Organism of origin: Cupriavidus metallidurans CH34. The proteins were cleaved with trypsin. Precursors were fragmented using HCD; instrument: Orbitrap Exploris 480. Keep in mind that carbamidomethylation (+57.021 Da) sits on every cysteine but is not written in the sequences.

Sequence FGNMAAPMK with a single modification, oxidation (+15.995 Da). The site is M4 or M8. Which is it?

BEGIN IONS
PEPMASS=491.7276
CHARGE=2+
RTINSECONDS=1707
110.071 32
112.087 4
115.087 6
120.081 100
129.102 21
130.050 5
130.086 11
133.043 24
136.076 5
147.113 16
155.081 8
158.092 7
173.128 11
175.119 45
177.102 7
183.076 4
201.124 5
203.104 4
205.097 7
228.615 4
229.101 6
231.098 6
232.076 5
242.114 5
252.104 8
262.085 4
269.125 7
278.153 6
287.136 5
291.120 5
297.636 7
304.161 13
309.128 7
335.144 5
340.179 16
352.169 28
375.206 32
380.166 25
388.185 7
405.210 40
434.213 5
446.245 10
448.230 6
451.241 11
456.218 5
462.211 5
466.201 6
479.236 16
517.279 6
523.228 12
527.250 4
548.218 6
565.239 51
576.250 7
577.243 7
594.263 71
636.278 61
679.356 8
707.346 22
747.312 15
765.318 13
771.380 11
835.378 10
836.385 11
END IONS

The site is M4, and the peptide is written FGNM(ox)AAPMK. Ion(s) y2+ at 278.153, y3+ at 375.206 and y4+ at 446.245: match for M4, no match for M8.

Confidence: very high, 99%
Peak annotations: [(120.08, "immonium F"), (129.10, "y1-H2O+"), (130.09, "y1-NH3+"), (147.11, "y1+"), (177.10, "a2+"), (205.10, "b2+"), (278.15, "y2+"), (375.21, "y3+"), (446.25, "y4+"), (517.28, "y5+"), (771.38, "y8-CH4SO+"), (835.38, "y8+")]